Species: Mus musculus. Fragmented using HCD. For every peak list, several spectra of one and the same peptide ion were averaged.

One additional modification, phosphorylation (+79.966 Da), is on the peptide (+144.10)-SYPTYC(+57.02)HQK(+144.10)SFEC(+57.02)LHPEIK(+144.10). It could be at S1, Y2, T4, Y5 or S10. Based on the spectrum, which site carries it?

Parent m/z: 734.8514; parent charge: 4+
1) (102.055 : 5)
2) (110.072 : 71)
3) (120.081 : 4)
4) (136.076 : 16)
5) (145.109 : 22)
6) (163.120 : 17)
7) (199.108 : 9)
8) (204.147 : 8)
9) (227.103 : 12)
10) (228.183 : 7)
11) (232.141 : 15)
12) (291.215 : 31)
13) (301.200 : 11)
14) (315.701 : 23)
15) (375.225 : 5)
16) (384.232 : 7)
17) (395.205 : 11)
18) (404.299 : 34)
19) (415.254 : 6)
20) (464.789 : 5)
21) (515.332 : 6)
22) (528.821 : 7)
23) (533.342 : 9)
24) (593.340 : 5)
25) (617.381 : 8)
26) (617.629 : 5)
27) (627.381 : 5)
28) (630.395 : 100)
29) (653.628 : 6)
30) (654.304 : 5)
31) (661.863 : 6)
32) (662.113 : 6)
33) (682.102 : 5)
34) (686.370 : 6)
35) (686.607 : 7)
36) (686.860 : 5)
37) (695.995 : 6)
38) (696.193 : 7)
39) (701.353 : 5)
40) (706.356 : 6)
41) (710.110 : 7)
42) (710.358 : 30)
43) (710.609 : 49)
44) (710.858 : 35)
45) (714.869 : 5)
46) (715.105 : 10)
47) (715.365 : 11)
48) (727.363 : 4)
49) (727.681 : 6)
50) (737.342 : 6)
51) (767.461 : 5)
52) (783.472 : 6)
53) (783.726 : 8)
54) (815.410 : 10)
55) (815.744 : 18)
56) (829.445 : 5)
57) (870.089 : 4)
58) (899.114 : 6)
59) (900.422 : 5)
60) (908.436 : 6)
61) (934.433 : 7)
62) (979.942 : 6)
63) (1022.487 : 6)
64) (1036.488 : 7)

The peptide is (+144.10)-SYPTYC(+57.02)HQK(+144.10)S(+79.97)FEC(+57.02)LHPEIK(+144.10), with the modification on S10. The assignment to S10 agrees with b9++ at 727.363 and y14+++ at 727.681, while the assignment to Y5 does not. Putting the modification on S10 matches b9++ at 727.363 and y14+++ at 727.681; putting it on T4 does not. There is a fit between b2 at 395.205, b9++ at 727.363 and y14+++ at 727.681 and S10, and none between b2 at 395.205, b9++ at 727.363 and y14+++ at 727.681 and Y2.

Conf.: 90%
Other contenders: (+144.10)-SYPT(+79.97)YC(+57.02)HQK(+144.10)SFEC(+57.02)LHPEIK(+144.10) 5%
Annotated peaks (top candidate): 102.055 [immonium E], 110.072 [immonium H], 120.081 [immonium F], 136.076 [immonium Y], 145.109 [whole tag], 199.108 [internal PT], 204.147 [a1], 227.103 [internal PE], 232.141 [b1], 291.215 [y1], 315.701 [y4++], 375.225 [y5-H2O++], 384.232 [y5++], 395.205 [b2], 404.299 [y2], 515.332 [y3-H2O], 533.342 [y3], 630.395 [y4], 710.358 [prec-H3PO4++++], 710.609 [prec-H3PO4++++ isotope], 710.858 [prec-H3PO4++++ 2nd isotope], 727.363 [b9++], 727.681 [y14+++], 767.461 [y5], 829.445 [y11-H3PO4++], 979.942 [b13-H3PO4++], 1036.488 [b14-H3PO4++]